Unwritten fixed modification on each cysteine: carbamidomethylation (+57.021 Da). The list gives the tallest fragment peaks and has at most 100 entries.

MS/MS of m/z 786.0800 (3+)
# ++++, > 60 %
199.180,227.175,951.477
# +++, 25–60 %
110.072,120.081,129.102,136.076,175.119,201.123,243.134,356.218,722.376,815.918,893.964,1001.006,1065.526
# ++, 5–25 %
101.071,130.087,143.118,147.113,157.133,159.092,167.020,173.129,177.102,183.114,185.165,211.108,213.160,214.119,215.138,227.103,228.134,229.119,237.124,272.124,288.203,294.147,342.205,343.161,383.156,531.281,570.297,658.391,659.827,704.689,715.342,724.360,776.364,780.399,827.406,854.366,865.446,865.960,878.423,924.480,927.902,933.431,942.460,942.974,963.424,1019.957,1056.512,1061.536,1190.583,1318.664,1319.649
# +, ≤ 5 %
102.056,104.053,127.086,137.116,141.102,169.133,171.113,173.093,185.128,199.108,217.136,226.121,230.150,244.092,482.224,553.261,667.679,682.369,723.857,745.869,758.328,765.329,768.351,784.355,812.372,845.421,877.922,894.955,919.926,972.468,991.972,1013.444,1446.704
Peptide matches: {"LLEVN(deam)GVALQGAEHHEAVEALR": "very high, 99%"}
Modifications: deamidation on N5; Calculated monoisotopic mass: 2355.2183 Da; Backbone bonds with an ion: 15 of 21; Protein: Protein scribble homolog (SCRIB, Q14160); Position in protein: 780-801; Precursor neutral mass: 2355.218 Da
Ions assigned:
m/z 951.48: y18 2+
m/z 199.18: a2
m/z 227.18: b2
m/z 356.22: b3
m/z 815.92: y15 2+
m/z 1001.01: y19 2+
m/z 175.12: y1
m/z 110.07: imm(H)
m/z 201.12: internal EV-CO
m/z 893.96: y17 2+
m/z 243.13: internal LE
m/z 1065.53: y20 2+
m/z 780.40: y14 2+
m/z 659.83: y12 2+
m/z 1318.66: y12
m/z 215.14: internal LE-CO
m/z 1061.54: y9
m/z 924.48: y8
m/z 715.34: y13-NH3 2+
m/z 865.45: y16 2+
m/z 143.12: internal VA-CO
m/z 1056.51: y20-H2O 2+
m/z 942.46: y18-H2O 2+
m/z 942.97: y18-NH3 2+
m/z 228.13: internal GVA
m/z 101.07: imm(Q)
m/z 288.20: y2
m/z 724.36: y13 2+ isotope
m/z 1190.58: y10
m/z 531.28: y9 2+
m/z 272.12: internal VN(deam)G
m/z 658.39: y6
m/z 211.11: internal EV-H2O
m/z 157.13: internal AL-CO
m/z 229.12: internal EV
m/z 343.16: internal N(deam)GVA
m/z 185.13: internal AL
m/z 102.06: imm(E)
m/z 667.68: y19 3+
m/z 1446.70: y13
m/z 723.86: y13 2+
m/z 171.11: internal VA

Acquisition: The sample analysed here came from Homo sapiens. Experimental condition: material: prostate tissue, FFPE radical prostatectomy; method: Super-SILAC spike-in standard, Q Exactive; extract: whole cell protein extract, FASP digest, SAX fractionation. Proteolysis was carried out with trypsin. Fragmentation technique: HCD.